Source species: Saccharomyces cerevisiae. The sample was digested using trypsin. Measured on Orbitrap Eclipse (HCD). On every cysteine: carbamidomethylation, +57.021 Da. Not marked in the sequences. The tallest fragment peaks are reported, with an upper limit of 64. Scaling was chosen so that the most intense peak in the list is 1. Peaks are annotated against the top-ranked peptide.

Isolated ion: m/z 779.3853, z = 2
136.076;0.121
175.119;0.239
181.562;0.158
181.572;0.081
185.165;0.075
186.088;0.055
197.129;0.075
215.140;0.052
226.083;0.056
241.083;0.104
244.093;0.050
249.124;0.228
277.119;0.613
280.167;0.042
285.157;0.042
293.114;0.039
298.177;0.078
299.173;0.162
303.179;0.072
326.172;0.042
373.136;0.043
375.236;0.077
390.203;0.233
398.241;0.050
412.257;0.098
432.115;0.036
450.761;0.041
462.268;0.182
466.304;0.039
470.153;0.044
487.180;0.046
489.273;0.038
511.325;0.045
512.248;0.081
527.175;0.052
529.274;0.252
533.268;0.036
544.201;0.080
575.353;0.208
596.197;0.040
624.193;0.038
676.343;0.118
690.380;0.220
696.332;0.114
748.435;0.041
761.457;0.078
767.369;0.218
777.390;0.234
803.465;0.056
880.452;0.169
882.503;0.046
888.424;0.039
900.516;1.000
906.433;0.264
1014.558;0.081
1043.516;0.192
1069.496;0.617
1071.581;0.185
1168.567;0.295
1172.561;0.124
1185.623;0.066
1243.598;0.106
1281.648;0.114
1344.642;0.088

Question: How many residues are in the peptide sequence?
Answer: 12 amino acid residues.

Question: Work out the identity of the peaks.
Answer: 175.12 = y1+ +R, 303.18 = y2+ +Q, 529.27 = y4+ +PE, 676.34 = y5+ +F, 777.39 = y6+ +T, 906.43 = y7+ +E, 1069.50 = y8+ +Y, 1168.57 = y9+ +V, 1281.65 = y10+ +I, 277.12 = b2+ +FE, 390.20 = b3+ +I, 489.27 = b4+ +V, 512.25 = y4-NH3+, 888.42 = y7-H2O+, 249.12 = a2+, 293.11 = internal-YE, 136.08 = imm(Y)

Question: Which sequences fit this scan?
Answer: FEIVYETFPEQR
ID confidence: 99%

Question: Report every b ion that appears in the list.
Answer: b2, b3 and b4.